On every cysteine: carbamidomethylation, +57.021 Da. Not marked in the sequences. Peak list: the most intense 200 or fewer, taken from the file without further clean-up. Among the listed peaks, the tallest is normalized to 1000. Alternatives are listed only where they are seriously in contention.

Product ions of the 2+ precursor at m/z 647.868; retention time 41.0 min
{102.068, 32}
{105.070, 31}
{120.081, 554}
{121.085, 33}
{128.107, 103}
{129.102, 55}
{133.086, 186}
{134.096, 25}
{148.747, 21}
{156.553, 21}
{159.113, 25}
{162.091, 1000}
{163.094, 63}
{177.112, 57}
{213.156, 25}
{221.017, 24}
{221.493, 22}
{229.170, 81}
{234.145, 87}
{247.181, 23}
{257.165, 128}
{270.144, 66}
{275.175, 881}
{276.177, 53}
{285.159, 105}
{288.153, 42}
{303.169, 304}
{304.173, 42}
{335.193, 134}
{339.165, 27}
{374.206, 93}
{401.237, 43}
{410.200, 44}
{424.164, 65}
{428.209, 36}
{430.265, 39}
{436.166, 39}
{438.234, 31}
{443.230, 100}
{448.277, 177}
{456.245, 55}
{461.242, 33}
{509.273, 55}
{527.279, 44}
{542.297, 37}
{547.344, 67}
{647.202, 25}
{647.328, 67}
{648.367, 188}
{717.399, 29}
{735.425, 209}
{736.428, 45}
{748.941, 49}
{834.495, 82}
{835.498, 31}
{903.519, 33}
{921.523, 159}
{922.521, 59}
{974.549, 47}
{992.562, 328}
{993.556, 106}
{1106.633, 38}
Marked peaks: immonium F 120.081, immonium F iso1 121.085, y1-18 129.102, a1 162.091, a1 iso1 163.094, y2 234.145, VST-18 internal 270.144, a2 275.175, a2 iso1 276.177, b2-18 285.159, VST internal 288.153, b2 303.169, b2 iso1 304.173, y3 335.193, b3 374.206, STVL internal 401.237, y4-18 430.265, b4-18 443.230, y4 448.277, b4 461.242, b5-18 542.297, y5 547.344, y7 735.425, y7 iso1 736.428, y8 834.495, y8 iso1 835.498, y9-18 903.519, y9 921.523, y9 iso1 922.521, y10-18 974.549, y10 992.562
First choice: [Acetyl]-FLASVSTVLTSK [80%]
Measured neutral mass: 1293.721 Da

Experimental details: Proteins were digested with trypsin. Spectra from Q Exactive HF, fragmentation method HCD.